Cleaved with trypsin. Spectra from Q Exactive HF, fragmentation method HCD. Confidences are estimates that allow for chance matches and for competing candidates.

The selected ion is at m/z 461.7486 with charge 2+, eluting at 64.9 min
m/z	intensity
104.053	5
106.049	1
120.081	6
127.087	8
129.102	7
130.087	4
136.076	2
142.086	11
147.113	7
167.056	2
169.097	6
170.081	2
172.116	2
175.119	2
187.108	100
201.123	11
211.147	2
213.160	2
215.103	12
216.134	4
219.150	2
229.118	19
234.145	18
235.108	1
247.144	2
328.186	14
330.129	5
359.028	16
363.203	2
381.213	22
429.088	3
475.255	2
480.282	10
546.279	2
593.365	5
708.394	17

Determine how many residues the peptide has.
It contains 8 residues.

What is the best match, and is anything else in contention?
DVDIVFSK
Probability correct: 99%
Lower-ranked matches: none in contention

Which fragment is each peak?
* 120.081 = Imm-F
* 129.102 = y1-H2O
* 130.087 = y1-NH3
* 147.113 = y1
* 187.108 = a2
* 201.123 = int(DI-CO)
* 213.160 = int(IV)
* 215.103 = b2
* 216.134 = y2-H2O
* 219.150 = int(VF-CO)
* 229.118 = int(DI)
* 234.145 = y2
* 235.108 = int(FS)
* 247.144 = int(VF)
* 328.186 = int(VDI)
* 330.129 = b3
* 363.203 = y3-H2O
* 381.213 = y3
* 475.255 = int(DIVF)
* 480.282 = y4
* 593.365 = y5
* 708.394 = y6

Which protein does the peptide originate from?
Tubulin polymerization-promoting protein (TPPP, O94811), residues 95 to 102 (not unique: other genes encoding it, 2).

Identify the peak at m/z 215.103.
What appears at m/z 215.103 is b2, namely the first 2 residues (DV), charge 1+.